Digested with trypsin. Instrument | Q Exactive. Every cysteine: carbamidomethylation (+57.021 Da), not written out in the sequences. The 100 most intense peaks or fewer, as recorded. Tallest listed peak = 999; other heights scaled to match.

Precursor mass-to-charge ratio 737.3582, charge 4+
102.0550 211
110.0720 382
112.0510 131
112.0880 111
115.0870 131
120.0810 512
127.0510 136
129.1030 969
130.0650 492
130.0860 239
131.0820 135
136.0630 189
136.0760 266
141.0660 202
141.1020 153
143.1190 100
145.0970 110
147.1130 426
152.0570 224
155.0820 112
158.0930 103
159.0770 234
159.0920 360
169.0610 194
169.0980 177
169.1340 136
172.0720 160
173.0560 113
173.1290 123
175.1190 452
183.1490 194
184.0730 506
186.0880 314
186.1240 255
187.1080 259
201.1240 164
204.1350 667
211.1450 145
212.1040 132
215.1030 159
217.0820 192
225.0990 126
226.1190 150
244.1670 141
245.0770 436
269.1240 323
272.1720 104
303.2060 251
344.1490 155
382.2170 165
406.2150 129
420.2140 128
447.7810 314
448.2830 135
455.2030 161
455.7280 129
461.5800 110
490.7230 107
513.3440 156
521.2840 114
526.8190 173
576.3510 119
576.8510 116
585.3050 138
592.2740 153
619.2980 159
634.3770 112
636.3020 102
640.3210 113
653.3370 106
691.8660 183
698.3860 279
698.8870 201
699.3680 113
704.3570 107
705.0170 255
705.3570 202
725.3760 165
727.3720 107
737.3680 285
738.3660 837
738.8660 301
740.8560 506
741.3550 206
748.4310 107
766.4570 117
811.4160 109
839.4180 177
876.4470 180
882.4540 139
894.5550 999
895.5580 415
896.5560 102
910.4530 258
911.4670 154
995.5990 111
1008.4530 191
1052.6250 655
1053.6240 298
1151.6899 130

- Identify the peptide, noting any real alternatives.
  ANT(ph)IRDWATGDGNVDEVGTPQRPIVGK
Probability correct: 0.99

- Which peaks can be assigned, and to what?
  y1 147.1130, y2 204.1350, y3 303.2060, y5 513.3440, y8 894.5550, y8++ 447.7810, y9 995.5990, y10 1052.6250, y10++ 526.8190, y11 1151.6899, y11++ 576.3510, y13++ 698.3860, b2 186.0880, y1-H2O 129.1030, y1-NH3 130.0860, y2-H2O 186.1240, y2-NH3 187.1080, y17-NH3++ 882.4540, b2-NH3 169.0610, b3-H3PO4 269.1240, b6-H3PO4 653.3370, b7-H3PO4 839.4180, b7-H3PO4++ 420.2140, b8-H3PO4 910.4530, b8-H3PO4++ 455.7280, b11-H3PO4++ 592.2740, a2 158.0930, int. VDE 344.1490, imm(E) 102.0550, imm(R-NH3) 112.0880, imm(W) 159.0920, y8++ M+1 448.2830, y11++ M+1 576.8510, y13++ M+1 698.8870, y8 M+1 895.5580, y8 M+2 896.5560, y10 M+1 1053.6240